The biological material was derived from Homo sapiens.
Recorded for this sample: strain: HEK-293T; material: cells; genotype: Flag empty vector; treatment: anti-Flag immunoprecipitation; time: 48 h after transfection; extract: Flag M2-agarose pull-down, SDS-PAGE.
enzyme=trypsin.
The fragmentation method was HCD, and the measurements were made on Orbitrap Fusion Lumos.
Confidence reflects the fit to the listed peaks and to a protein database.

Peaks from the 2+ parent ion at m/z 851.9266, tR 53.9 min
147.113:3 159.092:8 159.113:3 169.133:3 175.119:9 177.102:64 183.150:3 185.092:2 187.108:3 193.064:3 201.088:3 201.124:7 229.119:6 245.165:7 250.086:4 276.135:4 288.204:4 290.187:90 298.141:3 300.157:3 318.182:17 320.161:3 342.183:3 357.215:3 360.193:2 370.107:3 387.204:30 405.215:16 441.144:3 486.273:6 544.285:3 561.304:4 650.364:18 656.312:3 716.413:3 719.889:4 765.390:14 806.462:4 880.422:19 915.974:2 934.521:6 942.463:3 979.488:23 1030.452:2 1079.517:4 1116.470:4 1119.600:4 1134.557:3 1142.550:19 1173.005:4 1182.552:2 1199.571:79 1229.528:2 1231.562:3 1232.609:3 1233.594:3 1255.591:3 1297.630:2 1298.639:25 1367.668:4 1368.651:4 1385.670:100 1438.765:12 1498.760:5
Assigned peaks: int SV-CO at 159.113, y1 at 175.119, a1 at 177.102, int SV at 187.108, int IS at 201.124, int QF at 276.135, a2 at 290.187, b2 at 318.182, int VGY at 320.161, int ISVG at 357.215, b3-H2O at 387.204, b3 at 405.215, b4-H2O at 486.273, b5 at 561.304, y5 at 650.364, y6 at 765.390, y7 at 880.422, y8 at 979.488, y9 at 1142.550, y10-NH3 at 1182.552, y10 at 1199.571, y11 at 1298.639, y12-H2O at 1367.668, y12-NH3 at 1368.651, y12 at 1385.670, y13 at 1498.760
Interpretation: (+57.02)-FISVGYVDDTQFVR
Confidence: moderate
Measured neutral mass: 1701.839 Da